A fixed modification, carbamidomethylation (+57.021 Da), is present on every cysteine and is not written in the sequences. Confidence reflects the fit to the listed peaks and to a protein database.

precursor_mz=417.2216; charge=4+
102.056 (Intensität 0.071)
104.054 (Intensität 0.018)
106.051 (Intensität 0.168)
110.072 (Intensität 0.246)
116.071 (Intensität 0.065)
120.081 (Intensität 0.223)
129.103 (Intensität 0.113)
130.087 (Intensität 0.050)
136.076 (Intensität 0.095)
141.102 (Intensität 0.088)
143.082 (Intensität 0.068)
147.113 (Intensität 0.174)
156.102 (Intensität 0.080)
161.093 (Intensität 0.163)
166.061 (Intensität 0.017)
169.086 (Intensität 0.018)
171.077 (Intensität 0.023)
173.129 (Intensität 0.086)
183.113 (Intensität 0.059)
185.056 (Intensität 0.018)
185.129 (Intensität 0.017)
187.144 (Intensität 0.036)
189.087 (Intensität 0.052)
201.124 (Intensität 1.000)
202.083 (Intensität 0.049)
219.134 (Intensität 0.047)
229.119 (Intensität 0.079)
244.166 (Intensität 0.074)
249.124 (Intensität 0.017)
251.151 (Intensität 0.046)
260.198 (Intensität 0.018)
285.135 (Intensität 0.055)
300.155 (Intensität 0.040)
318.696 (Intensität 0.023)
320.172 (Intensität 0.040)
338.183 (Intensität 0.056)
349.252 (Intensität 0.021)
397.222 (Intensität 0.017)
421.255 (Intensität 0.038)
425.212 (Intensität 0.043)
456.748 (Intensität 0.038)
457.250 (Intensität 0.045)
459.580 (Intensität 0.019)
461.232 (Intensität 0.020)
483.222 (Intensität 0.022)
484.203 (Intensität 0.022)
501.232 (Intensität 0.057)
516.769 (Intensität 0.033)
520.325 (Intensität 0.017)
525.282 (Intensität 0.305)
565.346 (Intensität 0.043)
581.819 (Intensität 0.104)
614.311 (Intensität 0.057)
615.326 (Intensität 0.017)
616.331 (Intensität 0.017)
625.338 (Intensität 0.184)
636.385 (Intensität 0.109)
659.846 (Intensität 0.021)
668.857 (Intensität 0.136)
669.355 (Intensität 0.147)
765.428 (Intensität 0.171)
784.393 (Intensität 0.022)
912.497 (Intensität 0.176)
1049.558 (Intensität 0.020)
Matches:
1. DITSSIHFEAYRVK - 0.99
Theoretical neutral mass: 1664.8522 Da; Precursor mass error: +3.0 ppm; Explained intensity: 74%; Precursor neutral mass: 1664.857 Da; Stretches of unproven order: D1-I2, Y11-V13
Matched peaks: y1 (147.113), y4 (565.346), y5 (636.385), y5²⁺ (318.696), y6 (765.428), y7 (912.497), y7²⁺ (456.748), y8 (1049.558), y8²⁺ (525.282), y9²⁺ (581.819), y10²⁺ (625.338), y11²⁺ (668.857), b2 (229.119), y1-H2O (129.103), y1-NH3 (130.087), y8-NH3²⁺ (516.769), y10-H2O²⁺ (616.331), y11-H2O²⁺ (659.846), a2 (201.124), internal-TS-CO (161.093), internal-TS-H2O (171.077), internal-TS (189.087), internal-IH (251.151), internal-HF (285.135), internal-YR (320.172), internal-SIH (338.183), immonium E (102.056), immonium H (110.072), immonium F (120.081), immonium Y (136.076), y11²⁺ isotope (669.355)

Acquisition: Origin (species): Homo sapiens. The sample: material: colorectal tissue, microdissected cells (FFPE); clinical group: normal mucosa. Digestion protease: trypsin. Fragmentation | HCD.